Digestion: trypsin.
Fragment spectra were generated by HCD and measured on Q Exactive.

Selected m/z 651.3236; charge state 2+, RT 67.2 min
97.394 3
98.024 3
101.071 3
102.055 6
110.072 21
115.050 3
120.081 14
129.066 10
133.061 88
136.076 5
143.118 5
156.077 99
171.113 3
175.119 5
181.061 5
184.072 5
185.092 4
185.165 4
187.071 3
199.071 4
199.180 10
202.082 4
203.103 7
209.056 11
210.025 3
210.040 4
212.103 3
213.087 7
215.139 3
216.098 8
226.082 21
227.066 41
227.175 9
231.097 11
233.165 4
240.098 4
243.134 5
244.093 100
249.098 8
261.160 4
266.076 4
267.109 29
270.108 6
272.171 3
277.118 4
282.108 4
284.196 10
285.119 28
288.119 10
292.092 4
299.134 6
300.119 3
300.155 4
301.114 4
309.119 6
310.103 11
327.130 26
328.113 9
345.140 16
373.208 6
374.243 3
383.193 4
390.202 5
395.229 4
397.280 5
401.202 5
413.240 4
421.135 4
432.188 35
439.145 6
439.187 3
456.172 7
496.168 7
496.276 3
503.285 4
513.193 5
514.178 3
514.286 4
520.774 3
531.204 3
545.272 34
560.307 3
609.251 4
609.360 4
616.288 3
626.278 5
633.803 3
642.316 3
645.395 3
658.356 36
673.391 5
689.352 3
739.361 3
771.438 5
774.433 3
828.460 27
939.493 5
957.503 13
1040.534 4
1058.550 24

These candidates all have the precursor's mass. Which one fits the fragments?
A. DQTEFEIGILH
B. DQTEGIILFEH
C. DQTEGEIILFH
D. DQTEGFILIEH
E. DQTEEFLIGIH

B - DQTEGIILFEH.

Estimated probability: 0.99
Fragment annotation:
* 244.093 = b2
* 156.077 = y1
* 227.066 = b2-NH3
* 658.356 = y5
* 432.188 = y3
* 545.272 = y4
* 267.109 = y2-H2O
* 285.119 = y2
* 828.460 = y7
* 327.130 = b3-H2O
* 1058.550 = y9
* 110.072 = imm(H)
* 226.082 = b2-H2O
* 345.140 = b3
* 120.081 = imm(F)
* 957.503 = y8
* 231.097 = int. TE
* 199.180 = int. II-CO
* 288.119 = int. TEG
* 284.196 = int. GII
* 227.175 = int. II
* 328.113 = b3-NH3
* 216.098 = a2
* 203.103 = int. TE-CO
* 213.087 = int. TE-H2O
* 456.172 = b4-H2O
* 270.108 = int. TEG-H2O
* 102.055 = imm(E)
* 939.493 = y8-H2O
* 771.438 = y6
* 401.202 = int. TEGI
* 513.193 = b5-H2O
* 397.280 = int. GIIL
* 626.278 = b6-H2O
* 390.202 = int. LFE
* 143.118 = int. GI-CO
* 261.160 = int. LF
* 277.118 = int. FE
* 300.155 = int. EGI
* 503.285 = int. ILFE
* 233.165 = int. LF-CO
* 1040.534 = y9-H2O
* 413.240 = int. EGII
* 187.071 = int. EG
* 171.113 = int. GI
* 520.774 = y9-H2O++
* 514.178 = b5-NH3
* 374.243 = int. ILF
* 531.204 = b5
* 642.316 = precursor-H2O++
* 101.071 = imm(Q)
* 739.361 = b7-H2O